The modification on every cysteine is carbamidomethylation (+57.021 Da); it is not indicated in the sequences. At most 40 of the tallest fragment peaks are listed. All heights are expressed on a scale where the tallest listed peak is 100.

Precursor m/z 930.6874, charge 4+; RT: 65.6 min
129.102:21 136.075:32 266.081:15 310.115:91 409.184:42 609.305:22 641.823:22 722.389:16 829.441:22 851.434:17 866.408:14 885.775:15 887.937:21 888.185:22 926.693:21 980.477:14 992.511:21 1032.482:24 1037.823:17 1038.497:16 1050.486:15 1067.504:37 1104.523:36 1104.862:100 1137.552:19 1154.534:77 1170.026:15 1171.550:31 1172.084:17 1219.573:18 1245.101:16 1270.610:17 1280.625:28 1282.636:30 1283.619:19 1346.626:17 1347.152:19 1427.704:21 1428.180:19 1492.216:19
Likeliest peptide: DGHVSLQEYMAFMISRETENVKSSEEIESAFR (99%)
Chemical formula: C159H247N43O56S2
Calculated monoisotopic mass: 3718.7243 Da
Precursor mass error: -1.0 ppm
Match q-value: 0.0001
Protein match: Spectrin alpha chain, non-erythrocytic 1 (SPTAN1, Q13813)
Residues: 2383-2414
Protein's organism: Homo sapiens
Observed mass: 3718.720 Da
Residues the ladder does not order: D1-H3, S5-L6, Y9-M10, M13-N20, E28-R32
Labelled peaks:
  136.075 immonium Y
  310.115 b3
  409.184 b4
  609.305 b6
  641.823 y11++
  722.389 y6
  851.434 y7
  866.408 b8
  980.477 y8
  1037.823 b27+++
  1050.486 y9-NH3
  1067.504 y9
  1104.523 y28+++
  1104.862 y28+++ 13C
  1137.552 y29+++
  1154.534 y10
  1170.026 b20++
  1171.550 y20++
  1219.573 b21++
  1245.101 y21++
  1280.625 y22++
  1282.636 y11
  1283.619 b22++
  1427.704 y24++
  1492.216 y25++

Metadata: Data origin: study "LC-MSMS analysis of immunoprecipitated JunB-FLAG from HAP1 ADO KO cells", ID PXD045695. The biological source of the sample is Homo sapiens. The study asks whether N-terminal cysteine proteins are acetylated by NatA or oxidised by the oxygen-sensing enzyme ADO. Here, FLAG-tagged JunB was immunoprecipitated from ADO knockout HAP1 cells treated with control siRNA or siRNA against NAA10 or NAA20, with two biological replicates each. The JunB N-terminal acetylation status was then determined by LC-MS/MS. Sample conditions: strain: HAP1; material: cells; genotype: ADO knockout, transfected with JUNB-FLAG plasmid; health: chronic myelogenous leukemia derived cell line; treatment: non-targeting control siRNA; dose: 25 nM siRNA; medium: IMDM; extract: JUNB-FLAG immunoprecipitation (Flag-Trap), Arg-C digest. Fragmentation by HCD; spectra measured on Orbitrap Eclipse.